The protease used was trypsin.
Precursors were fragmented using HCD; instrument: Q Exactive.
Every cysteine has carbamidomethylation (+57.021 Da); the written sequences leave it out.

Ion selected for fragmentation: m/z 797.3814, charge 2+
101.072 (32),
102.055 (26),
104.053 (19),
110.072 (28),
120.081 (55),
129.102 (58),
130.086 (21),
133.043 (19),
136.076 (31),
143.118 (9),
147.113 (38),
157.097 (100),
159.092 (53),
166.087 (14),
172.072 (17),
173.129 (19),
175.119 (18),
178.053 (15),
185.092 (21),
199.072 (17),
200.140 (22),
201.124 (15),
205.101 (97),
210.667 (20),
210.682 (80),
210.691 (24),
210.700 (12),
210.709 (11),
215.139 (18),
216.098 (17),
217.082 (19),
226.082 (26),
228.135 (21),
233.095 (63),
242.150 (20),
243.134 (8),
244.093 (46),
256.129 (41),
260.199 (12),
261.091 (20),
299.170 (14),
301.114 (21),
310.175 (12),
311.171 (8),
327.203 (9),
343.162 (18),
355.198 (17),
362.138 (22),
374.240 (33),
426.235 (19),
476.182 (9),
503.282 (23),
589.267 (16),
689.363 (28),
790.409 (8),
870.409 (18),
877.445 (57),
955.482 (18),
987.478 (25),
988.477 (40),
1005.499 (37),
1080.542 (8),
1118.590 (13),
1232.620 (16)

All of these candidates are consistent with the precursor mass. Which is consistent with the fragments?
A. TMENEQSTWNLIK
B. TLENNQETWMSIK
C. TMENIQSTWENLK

C
The number of matched b and y ions is 7 for A, 3 for B and 14 for C.

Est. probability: 99%
Labelled peaks:
205.10,a_2
233.10,b_2
129.10,y_1-H2O
877.45,y_7
159.09,immonium W
988.48,y_8-NH3
147.11,y_1
1005.50,y_8
374.24,y_3
101.07,immonium Q
689.36,y_5
102.06,immonium E
503.28,y_4
362.14,b_3
130.09,y_1-NH3
104.05,immonium M
1232.62,y_10
589.27,b_5
1118.59,y_9
260.20,y_2
476.18,b_4
790.41,y_6